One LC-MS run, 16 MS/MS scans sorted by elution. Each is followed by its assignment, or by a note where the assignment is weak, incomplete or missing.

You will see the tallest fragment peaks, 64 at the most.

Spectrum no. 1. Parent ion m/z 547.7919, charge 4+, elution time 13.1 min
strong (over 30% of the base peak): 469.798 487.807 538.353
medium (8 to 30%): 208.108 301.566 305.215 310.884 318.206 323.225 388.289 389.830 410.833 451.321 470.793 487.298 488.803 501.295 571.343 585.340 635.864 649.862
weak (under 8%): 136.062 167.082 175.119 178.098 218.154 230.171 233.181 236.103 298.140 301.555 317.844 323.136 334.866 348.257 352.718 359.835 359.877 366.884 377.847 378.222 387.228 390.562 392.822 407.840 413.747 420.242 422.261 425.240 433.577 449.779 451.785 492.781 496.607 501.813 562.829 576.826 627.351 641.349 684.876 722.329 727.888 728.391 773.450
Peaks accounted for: 451.321 is y1 +K(+304.21), 538.353 is y2 +S, 318.206 is y3++ +P, 422.261 is b4++, 501.295 is b6++ +SA, 366.884 is b7+++ +P, 585.340 is b8++ +A, 390.562 is b8+++, 649.862 is b9++ +E, 433.577 is b9+++, 352.718 is y4-H3PO4++, 413.747 is b4-NH3++, 492.781 is b6-NH3++, 576.826 is b8-NH3++, 641.349 is b9-NH3++, 727.888 is b11-H3PO4++, 298.140 is internal PAE, 305.215 is tag ion, 728.391 is b11-H3PO4++ isotope
Shortlist:
- (+304.21)-RRPESAPAESS(+79.97)PSK(+304.21) isolated at M+1 | 75%
- (+304.21)-RRPESAPAES(+79.97)SPSK(+304.21) isolated at M+1 | 10%
Localization is not certain.

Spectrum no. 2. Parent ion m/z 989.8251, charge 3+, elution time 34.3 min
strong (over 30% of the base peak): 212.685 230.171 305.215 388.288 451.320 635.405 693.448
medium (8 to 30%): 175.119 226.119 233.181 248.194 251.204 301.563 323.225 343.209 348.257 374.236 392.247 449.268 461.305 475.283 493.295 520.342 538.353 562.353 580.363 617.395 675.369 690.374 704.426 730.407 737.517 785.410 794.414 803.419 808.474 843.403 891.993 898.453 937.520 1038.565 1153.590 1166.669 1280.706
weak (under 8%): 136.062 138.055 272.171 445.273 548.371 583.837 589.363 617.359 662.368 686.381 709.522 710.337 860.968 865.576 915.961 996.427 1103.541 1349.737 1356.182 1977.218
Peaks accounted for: 451.320 is y1 +K(+304.21), 580.363 is y2 +E, 693.448 is y3 +L, 808.474 is y4 +D, 937.520 is y5 +E, 1038.565 is y6 +T, 1153.590 is y7 +D, 737.517 is b1 +(+304.21)-K(+304.21), 865.576 is b2 +Q, 1166.669 is b5 +GED, 583.837 is b5++, 1280.706 is b6 +N, 562.353 is y2-H2O, 1349.737 is b7-H3PO4, 675.369 is b7-H3PO4++, 915.961 is b11-H3PO4++, 709.522 is a1, 305.215 is tag ion
Shortlist:
- (+304.21)-K(+304.21)QGEDNS(+79.97)HTQDTEDLEK(+304.21) isolated at M+1 | 95%
Order taken from the database: G3-D5, S7-Q10

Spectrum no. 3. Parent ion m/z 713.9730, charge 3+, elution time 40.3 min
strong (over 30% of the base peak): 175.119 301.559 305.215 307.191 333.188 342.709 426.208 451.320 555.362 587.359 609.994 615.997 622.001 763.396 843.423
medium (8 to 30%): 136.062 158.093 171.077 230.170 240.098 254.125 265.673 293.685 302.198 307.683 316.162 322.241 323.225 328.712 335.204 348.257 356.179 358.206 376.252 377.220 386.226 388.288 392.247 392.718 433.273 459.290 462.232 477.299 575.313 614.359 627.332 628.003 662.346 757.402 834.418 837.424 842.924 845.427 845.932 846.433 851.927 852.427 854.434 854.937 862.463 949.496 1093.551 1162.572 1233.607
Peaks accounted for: 175.119 is y1 +R, 333.188 is y3 +GT, 462.232 is y4 +E, 575.313 is y5 +L, 662.346 is y6 +S, 763.396 is y7 +T, 862.463 is y8 +V, 949.496 is y9 +S, 1093.551 is y11 +GS, 158.093 is y1-NH3, 316.162 is y3-NH3, 1162.572 is y12-H3PO4, 1233.607 is y13-H3PO4, 265.673 is b2-H3PO4++, 356.179 is b3-H3PO4++, 305.215 is tag ion
Shortlist:
- (+304.21)-S(+79.97)RT(+79.97)AS(+79.97)GSSVTSLEGTR | 85%
- (+304.21)-S(+79.97)RT(+79.97)ASGS(+79.97)SVTSLEGTR | 5%
Localization is not certain.
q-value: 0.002
Order taken from the database: S1-S5, G6-S7, G14-T15

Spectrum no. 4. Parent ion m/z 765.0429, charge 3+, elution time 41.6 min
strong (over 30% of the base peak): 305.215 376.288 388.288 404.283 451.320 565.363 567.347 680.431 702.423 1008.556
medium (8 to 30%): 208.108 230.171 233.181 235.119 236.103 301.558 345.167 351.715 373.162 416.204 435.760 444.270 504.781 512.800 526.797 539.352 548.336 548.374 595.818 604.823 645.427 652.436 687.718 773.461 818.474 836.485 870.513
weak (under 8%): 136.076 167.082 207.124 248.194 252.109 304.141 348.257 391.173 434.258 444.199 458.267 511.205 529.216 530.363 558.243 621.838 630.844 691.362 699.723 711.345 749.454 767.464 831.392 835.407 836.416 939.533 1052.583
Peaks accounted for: 451.320 is y1 +K(+304.21), 565.363 is y2 +N, 702.423 is y3 +H, 351.715 is y3++, 773.461 is y4 +A, 870.513 is y5 +P, 435.760 is y5++, 404.283 is b1 +(+304.21)-V, 567.347 is b2 +Y, 680.431 is b3 +I, 767.464 is b4 +S, 548.336 is y2-NH3, 939.533 is y6-H3PO4, 630.844 is y9-H3PO4++, 749.454 is b4-H2O, 836.485 is b5-H3PO4, 711.345 is b10-H3PO4++, 376.288 is a1, 539.352 is a2, 652.436 is a3, 207.124 is internal PH-CO, 235.119 is internal PH, 252.109 is internal HN, 136.076 is imm(Y), 305.215 is tag ion
Shortlist:
- (+304.21)-VYISS(+79.97)PHSS(+79.97)PAHNK(+304.21) isolated at M+1 | 80%
- (+304.21)-VYISS(+79.97)PHS(+79.97)SPAHNK(+304.21) isolated at M+1 | 10%
Localization is not certain.

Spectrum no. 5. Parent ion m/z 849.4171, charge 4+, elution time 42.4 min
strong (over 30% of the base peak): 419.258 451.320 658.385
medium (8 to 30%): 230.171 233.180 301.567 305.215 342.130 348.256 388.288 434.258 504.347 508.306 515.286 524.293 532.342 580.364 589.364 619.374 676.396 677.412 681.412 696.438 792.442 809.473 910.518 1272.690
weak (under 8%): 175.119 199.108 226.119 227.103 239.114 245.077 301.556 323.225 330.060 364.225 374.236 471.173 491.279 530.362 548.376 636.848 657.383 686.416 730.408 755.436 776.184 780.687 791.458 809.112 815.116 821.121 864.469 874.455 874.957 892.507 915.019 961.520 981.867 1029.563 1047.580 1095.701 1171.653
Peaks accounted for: 451.320 is y1 +K(+304.21), 580.364 is y2 +E, 681.412 is y3 +T, 809.473 is y4 +Q, 910.518 is y5 +T, 1047.580 is y6 +H, 524.293 is y6++, 1272.690 is y8 +PQ, 636.848 is y8++, 419.258 is b1 +(+304.21)-N, 532.342 is b2 +L, 589.364 is b3 +G, 676.396 is b4 +S, 791.458 is y4-H2O, 792.442 is y4-NH3, 892.507 is y5-H2O, 1029.563 is y6-H2O, 515.286 is y6-H2O++, 658.385 is b4-H2O, 755.436 is b5-H2O, 686.416 is b8-H3PO4++, 504.347 is a2, 226.119 is internal PQ, 239.114 is internal HT, 530.362 is internal PK(+304.21), 305.215 is tag ion
Shortlist:
- (+304.21)-NLGSPPK(+304.21)S(+79.97)PT(+79.97)HAS(+79.97)PQHTQTEK(+304.21) | 55%
- (+304.21)-NLGS(+79.97)PPK(+304.21)S(+79.97)PTHAS(+79.97)PQHTQTEK(+304.21) | 30%
- (+304.21)-NLGS(+79.97)PPK(+304.21)SPT(+79.97)HAS(+79.97)PQHTQTEK(+304.21) | 5%
- (+304.21)-NLGS(+79.97)PPK(+304.21)S(+79.97)PT(+79.97)HASPQHTQTEK(+304.21) | 5%
Localization is not certain.

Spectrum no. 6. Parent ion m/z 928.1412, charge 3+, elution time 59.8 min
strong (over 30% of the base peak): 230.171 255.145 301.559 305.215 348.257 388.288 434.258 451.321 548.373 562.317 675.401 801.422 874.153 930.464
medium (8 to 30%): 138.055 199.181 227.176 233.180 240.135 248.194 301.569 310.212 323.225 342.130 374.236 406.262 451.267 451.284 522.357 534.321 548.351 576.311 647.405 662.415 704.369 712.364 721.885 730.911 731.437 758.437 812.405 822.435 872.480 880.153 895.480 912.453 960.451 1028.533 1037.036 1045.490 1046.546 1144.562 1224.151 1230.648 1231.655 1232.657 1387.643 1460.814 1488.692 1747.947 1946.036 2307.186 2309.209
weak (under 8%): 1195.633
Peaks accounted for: 451.321 is y1 +K(+304.21), 548.373 is y2 +P, 662.415 is y3 +N, 434.258 is b1 +(+304.21)-E, 562.317 is b2 +Q, 675.401 is b3 +L, 822.435 is b4 +M(+15.99), 731.437 is y4-H3PO4, 1460.814 is y12-H3PO4, 730.911 is y12-H3PO4++, 758.437 is b4-CH4SO, 872.480 is b5-CH4SO, 1046.546 is b7-CH4SO, 406.262 is a1, 534.321 is a2, 647.405 is a3, 305.215 is tag ion
Shortlist:
- (+304.21)-EQLM(+15.99)NSSLGSGTASLRS(+79.97)NPK(+304.21) isolated at M+1 | 75%
- (+304.21)-EQLM(+15.99)N(+0.98)SSLGSGTASLRS(+79.97)NPK(+304.21) | 10%
- (+304.21)-EQLM(+15.99)NSSLGSGTAS(+79.97)LRSNPK(+304.21) isolated at M+1 | 5%

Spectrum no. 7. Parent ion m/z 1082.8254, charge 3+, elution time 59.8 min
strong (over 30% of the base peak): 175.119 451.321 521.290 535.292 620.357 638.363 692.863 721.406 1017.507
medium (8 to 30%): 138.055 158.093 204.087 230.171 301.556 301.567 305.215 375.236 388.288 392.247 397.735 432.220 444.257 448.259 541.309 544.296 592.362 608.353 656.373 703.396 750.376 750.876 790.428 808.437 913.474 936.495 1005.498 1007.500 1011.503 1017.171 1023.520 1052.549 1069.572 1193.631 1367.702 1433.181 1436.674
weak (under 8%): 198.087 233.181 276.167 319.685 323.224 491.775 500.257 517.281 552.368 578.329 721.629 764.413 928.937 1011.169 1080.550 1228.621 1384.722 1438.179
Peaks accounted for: 175.119 is y1 +R, 276.167 is y2 +T, 375.236 is y3 +V, 392.247 is b1 +(+304.21)-S, 521.290 is b2 +E, 620.357 is b3 +V, 721.406 is b4 +T, 808.437 is b5 +S, 936.495 is b6 +Q, 1023.520 is b7 +S, 1080.550 is b8 +G, 1193.631 is b9 +L, 158.093 is y1-NH3, 444.257 is y4-H3PO4, 541.309 is y5-H3PO4, 638.363 is y6-H3PO4, 319.685 is y6-H3PO4++, 397.735 is y7-H3PO4++, 448.259 is y8-H3PO4++, 491.775 is y9-H3PO4++, 1069.572 is y10-H3PO4, 535.292 is y10-H3PO4++, 1384.722 is y13-H3PO4, 692.863 is y13-H3PO4++, 750.376 is y14-H3PO4++, 703.396 is b4-H2O, 790.428 is b5-H2O, 1436.674 is b25-H3PO4++, 592.362 is a3, 1052.549 is a8, 432.220 is internal SSTR, 305.215 is tag ion, 750.876 is y14-H3PO4++ isotope
Shortlist:
- (+304.21)-SEVTSQSGLSNSS(+79.97)DSLDSSTRPPS(+79.97)VTR isolated at M+1 | 40%
- (+304.21)-SEVTSQSGLSNS(+79.97)SDSLDSSTRPPS(+79.97)VTR isolated at M+1 | 30%
- (+304.21)-SEVTSQSGLS(+79.97)NSSDSLDSSTRPPS(+79.97)VTR isolated at M+1 | 25%
Localization is not certain.

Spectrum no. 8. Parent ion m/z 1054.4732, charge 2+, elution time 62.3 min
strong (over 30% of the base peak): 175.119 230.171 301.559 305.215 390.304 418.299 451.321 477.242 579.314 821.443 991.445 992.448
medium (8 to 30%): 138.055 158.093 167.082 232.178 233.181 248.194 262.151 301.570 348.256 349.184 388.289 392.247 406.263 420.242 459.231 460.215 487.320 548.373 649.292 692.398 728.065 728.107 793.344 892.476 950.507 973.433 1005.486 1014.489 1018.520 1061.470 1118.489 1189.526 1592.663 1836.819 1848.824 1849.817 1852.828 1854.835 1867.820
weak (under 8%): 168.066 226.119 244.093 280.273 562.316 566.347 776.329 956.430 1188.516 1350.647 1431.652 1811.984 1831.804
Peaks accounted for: 175.119 is y1 +R, 262.151 is y2 +S, 349.184 is y3 +S, 477.242 is y4 +Q, 649.292 is y6 +GD, 793.344 is y8 +GS, 991.445 is y10 +PT, 418.299 is b1 +(+304.21)-I, 158.093 is y1-NH3, 459.231 is y4-H2O, 460.215 is y4-NH3, 973.433 is y10-H2O, 1188.516 is y13-H3PO4, 390.304 is a1, 305.215 is tag ion, 992.448 is y10 isotope, 1189.526 is y13-H3PO4 isotope
Shortlist:
- (+304.21)-IC(+57.02)LEAGS(+79.97)PTGSGDQSSR isolated at M+2 | 90%
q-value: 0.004
Order taken from the database: C2-S7, P8-T9, G10-S11, G12-D13

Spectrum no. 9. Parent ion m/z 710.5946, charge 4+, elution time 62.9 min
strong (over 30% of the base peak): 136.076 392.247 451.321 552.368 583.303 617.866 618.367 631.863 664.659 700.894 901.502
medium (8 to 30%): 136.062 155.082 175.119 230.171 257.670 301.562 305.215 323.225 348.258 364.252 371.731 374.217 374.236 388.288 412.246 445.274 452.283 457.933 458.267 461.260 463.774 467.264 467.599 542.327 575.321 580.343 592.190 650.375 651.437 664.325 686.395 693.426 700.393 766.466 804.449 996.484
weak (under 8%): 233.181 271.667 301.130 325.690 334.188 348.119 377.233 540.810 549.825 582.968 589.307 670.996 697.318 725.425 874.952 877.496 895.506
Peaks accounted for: 451.321 is y1 +K(+304.21), 552.368 is y2 +T, 651.437 is y3 +V, 766.466 is y4 +D, 895.506 is y5 +E, 392.247 is b1 +(+304.21)-S, 371.731 is b4++ +PPR, 463.774 is b6++ +PS, 540.810 is b8++ +PG, 877.496 is y5-H2O, 725.425 is b4-NH3, 575.321 is b9-H3PO4++, 631.863 is b10-H3PO4++, 700.393 is b11-H3PO4++, 364.252 is a1, 155.082 is internal PG, 301.130 is internal HY, 136.076 is imm(Y), 305.215 is tag ion, 700.894 is b11-H3PO4++ isotope
Shortlist:
- (+304.21)-SPPRPSPGS(+79.97)LHYS(+79.97)DEDVTK(+304.21) isolated at M+2 | 55%
- (+304.21)-SPPRPSPGS(+79.97)LHY(+79.97)SDEDVTK(+304.21) isolated at M+2 | 40%
Localization is not certain.

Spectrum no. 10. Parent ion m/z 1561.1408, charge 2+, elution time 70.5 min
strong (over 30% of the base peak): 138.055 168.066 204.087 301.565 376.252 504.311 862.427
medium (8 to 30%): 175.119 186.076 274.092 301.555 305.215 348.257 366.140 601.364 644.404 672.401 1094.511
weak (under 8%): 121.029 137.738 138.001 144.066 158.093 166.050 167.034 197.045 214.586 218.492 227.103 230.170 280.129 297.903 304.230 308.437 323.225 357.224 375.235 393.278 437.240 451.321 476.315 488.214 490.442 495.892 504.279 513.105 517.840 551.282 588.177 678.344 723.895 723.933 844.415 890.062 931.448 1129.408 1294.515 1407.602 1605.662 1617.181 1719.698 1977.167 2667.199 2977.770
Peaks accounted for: 175.119 is y1 +R, 375.235 is y3 +TV, 504.279 is y4 +E, 678.344 is y6 +SS, 862.427 is y8 +PS, 376.252 is b1 +(+304.21)-A, 504.311 is b2 +Q, 601.364 is b3 +P, 672.401 is b4 +A, 158.093 is y1-NH3, 357.224 is y3-H2O, 844.415 is y8-H2O, 931.448 is y9-H3PO4, 1094.511 is y10-H3PO4, 348.257 is a1, 476.315 is a2, 644.404 is a4, 437.240 is internal PPEL, 551.282 is internal PPELN, 305.215 is tag ion
Shortlist:
- (+304.21)-AQPAPPELNS(+79.97)ES(+79.97)EDYS(+79.97)PSSSETVR | 85%
Order taken from the database: P5-S16, P17-S18, T22-V23

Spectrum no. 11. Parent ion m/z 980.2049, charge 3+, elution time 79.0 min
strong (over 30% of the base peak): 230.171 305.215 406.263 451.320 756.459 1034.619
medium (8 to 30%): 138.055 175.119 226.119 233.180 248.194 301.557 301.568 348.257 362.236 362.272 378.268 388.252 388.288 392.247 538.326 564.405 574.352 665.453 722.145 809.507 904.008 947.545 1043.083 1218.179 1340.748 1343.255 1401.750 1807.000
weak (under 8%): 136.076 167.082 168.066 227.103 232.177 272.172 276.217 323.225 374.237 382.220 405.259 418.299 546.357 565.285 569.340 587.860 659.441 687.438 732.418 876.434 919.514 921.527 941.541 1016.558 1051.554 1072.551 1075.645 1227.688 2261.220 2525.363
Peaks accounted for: 451.320 is y1 +K(+304.21), 564.405 is y2 +L, 665.453 is y3 +T, 809.507 is y5 +SG, 405.259 is y5++, 1034.619 is y7 +PQ, 406.263 is b1 +(+304.21)-T, 574.352 is b3 +PA, 687.438 is b4 +L, 921.527 is y14-NH3++, 756.459 is b5-H3PO4, 569.340 is b8-H3PO4++, 378.268 is a1, 546.357 is a3, 659.441 is a4, 382.220 is internal PQR, 305.215 is tag ion
Shortlist:
- (+304.21)-TPALS(+79.97)PQRPLTTQQPQSGTLK(+304.21) isolated at M+1 | 50%
- (+304.21)-TPALSPQRPLT(+79.97)TQQ(+0.98)PQSGTLK(+304.21) | 20%
- (+304.21)-TPALSPQRPLT(+79.97)TQ(+0.98)QPQSGTLK(+304.21) | 15%

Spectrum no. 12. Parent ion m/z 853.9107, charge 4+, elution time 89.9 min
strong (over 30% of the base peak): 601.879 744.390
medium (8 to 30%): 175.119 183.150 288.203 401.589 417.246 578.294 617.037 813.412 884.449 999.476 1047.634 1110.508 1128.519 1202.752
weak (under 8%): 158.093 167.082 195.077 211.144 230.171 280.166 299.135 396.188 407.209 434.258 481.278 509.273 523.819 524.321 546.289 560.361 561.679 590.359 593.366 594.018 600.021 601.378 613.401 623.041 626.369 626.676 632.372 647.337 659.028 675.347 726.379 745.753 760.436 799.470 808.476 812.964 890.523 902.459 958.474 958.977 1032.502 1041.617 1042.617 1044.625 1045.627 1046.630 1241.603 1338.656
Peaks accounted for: no ion series assigned
Shortlist: none found

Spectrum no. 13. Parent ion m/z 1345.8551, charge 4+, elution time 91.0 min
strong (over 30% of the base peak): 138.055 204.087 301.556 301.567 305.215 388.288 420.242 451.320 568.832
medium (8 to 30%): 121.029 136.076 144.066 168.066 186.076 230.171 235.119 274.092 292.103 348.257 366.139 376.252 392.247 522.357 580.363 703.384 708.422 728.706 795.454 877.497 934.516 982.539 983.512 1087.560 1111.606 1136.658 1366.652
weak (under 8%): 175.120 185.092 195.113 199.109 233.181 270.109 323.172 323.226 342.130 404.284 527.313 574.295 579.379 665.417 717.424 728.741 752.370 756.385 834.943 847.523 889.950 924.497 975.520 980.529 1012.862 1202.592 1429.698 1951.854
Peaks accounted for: 451.320 is y1 +K(+304.21), 580.363 is y2 +E, 708.422 is y3 +Q, 795.454 is y4 +S, 924.497 is y5 +E, 1087.560 is y6 +Y, 1202.592 is y7 +D, 420.242 is b1 +(+304.21)-D, 527.313 is b5++, 752.370 is b9++, 1136.658 is b6-H3PO4, 568.832 is b6-H3PO4++, 703.384 is b9-H3PO4++, 392.247 is a1, 270.109 is internal PGD, 342.130 is internal PDE, 136.076 is imm(Y), 305.215 is tag ion
Shortlist:
- (+304.21)-DSGGK(+304.21)T(+79.97)PGDFNYAYQK(+304.21)PENAAGS(+79.97)PDEEDYDYESQEK(+304.21) isolated at M+2 | 40%
- (+304.21)-DSGGK(+304.21)T(+79.97)PGDFNY(+79.97)AYQK(+304.21)PEN(+0.98)AAGSPDEEDYDYESQEK(+304.21) isolated at M+1 | 15%
- (+304.21)-DSGGK(+304.21)T(+79.97)PGDFN(+0.98)Y(+79.97)AYQK(+304.21)PENAAGSPDEEDYDYESQEK(+304.21) isolated at M+1 | 10%
- (+304.21)-DSGGK(+304.21)T(+79.97)PGDFNY(+79.97)AYQK(+304.21)PENAAGSPDEEDYDYESQEK(+304.21) isolated at M+2 | 5%

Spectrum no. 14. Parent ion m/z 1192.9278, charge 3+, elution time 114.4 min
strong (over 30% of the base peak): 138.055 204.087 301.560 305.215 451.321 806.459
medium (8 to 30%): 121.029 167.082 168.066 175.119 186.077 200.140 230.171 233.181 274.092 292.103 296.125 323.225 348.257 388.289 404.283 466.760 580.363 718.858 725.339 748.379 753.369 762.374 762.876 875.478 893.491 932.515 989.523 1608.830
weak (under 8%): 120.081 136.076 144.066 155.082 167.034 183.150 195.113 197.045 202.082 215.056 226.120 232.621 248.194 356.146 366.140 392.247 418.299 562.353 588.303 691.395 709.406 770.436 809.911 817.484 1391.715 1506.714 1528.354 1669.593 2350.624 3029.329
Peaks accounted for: 451.321 is y1 +K(+304.21), 580.363 is y2 +E, 709.406 is y3 +E, 806.459 is y4 +P, 404.283 is b1 +(+304.21)-V, 817.484 is b4 +RQE, 932.515 is b5 +D, 466.760 is b5++, 588.303 is b7++ +EN, 718.858 is b9++ +FN, 762.374 is b10++ +S, 562.353 is y2-H2O, 691.395 is y3-H2O, 875.478 is y5-H3PO4, 989.523 is y6-H3PO4, 1506.714 is b10-NH3, 753.369 is b10-H2O++, 809.911 is b11-H2O++, 356.146 is internal PEE, 120.081 is imm(F), 305.215 is tag ion, 762.876 is b10++ isotope
Shortlist:
- (+304.21)-VRQEDENFNSLLQNGVNLNNS(+79.97)PEEK(+304.21) isolated at M+1 | 80%
- (+304.21)-VRQEDENFNS(+79.97)LLQN(+0.98)GVNLNNSPEEK(+304.21) | 10%

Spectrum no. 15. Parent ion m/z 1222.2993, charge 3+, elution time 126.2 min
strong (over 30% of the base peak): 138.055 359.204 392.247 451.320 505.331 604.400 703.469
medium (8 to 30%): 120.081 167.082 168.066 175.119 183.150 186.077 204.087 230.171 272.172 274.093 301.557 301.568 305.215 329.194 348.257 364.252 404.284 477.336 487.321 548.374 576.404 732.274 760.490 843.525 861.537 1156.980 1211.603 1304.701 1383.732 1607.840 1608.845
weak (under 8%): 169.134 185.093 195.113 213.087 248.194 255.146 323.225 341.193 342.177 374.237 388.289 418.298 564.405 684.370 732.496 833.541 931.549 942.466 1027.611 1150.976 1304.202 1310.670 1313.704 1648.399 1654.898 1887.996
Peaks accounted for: 175.119 is y1 +R, 272.172 is y2 +P, 359.204 is y3 +S, 684.370 is y6 +PLD, 942.466 is y9 +GNS, 1211.603 is y12 +PTA, 1310.670 is y13 +V, 1607.840 is y16 +PLS, 392.247 is b1 +(+304.21)-S, 505.331 is b2 +L, 604.400 is b3 +V, 703.469 is b4 +V, 760.490 is b5 +G, 861.537 is b6 +T, 255.146 is y2-NH3, 341.193 is y3-H2O, 342.177 is y3-NH3, 487.321 is b2-H2O, 843.525 is b6-H2O, 1027.611 is b8-H3PO4, 364.252 is a1, 477.336 is a2, 576.404 is a3, 732.496 is a5, 833.541 is a6, 167.082 is internal SP-H2O, 185.093 is internal SP, 305.215 is tag ion, 1608.845 is y16 isotope
Shortlist:
- (+304.21)-SLVVGTPS(+79.97)PTLSRPLS(+79.97)PLSVPTAGNSPLDSPR isolated at M+1 | 45%
- (+304.21)-SLVVGTPS(+79.97)PTLS(+79.97)RPLSPLSVPTAGNSPLDSPR isolated at M+1 | 15%
- (+304.21)-SLVVGTPS(+79.97)PT(+79.97)LSRPLSPLSVPTAGNSPLDSPR isolated at M+1 | 10%
Localization is not certain.

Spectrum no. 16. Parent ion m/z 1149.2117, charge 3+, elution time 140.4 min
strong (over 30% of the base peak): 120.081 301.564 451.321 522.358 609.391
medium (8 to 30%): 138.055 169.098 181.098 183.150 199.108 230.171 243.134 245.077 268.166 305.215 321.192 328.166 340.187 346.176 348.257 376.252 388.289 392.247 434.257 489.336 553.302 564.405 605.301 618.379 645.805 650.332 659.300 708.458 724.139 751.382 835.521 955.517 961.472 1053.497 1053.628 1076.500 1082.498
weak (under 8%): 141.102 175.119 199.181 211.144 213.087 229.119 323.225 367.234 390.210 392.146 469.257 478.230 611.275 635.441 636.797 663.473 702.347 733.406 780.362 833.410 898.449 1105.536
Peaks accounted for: 451.321 is y1 +K(+304.21), 522.358 is y2 +A, 609.391 is y3 +S, 708.458 is y4 +V, 1053.628 is y7 +PTF, 434.257 is b1 +(+304.21)-E, 650.332 is b3 +SE, 751.382 is b4 +T, 898.449 is b5 +F, 1082.498 is b7-H3PO4, 328.166 is internal FPT-H2O, 340.187 is internal PIE, 346.176 is internal FPT, 392.146 is internal DEF, 120.081 is imm(F), 305.215 is tag ion
Shortlist:
- (+304.21)-ESETFS(+79.97)DSS(+79.97)PIEIIDEFPTFVSAK(+304.21) isolated at M+2 | 65%
- (+304.21)-ESETFSDS(+79.97)S(+79.97)PIEIIDEFPTFVSAK(+304.21) isolated at M+2 | 15%
- (+304.21)-ESETFS(+79.97)DS(+79.97)SPIEIIDEFPTFVSAK(+304.21) isolated at M+2 | 10%
Localization is not certain.

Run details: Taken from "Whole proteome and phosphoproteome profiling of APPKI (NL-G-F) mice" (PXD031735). The sample was taken from Mus musculus. Sample details: material: brain. Proteins were proteolysed with trypsin. Precursors were fragmented using HCD; instrument: Q Exactive HF.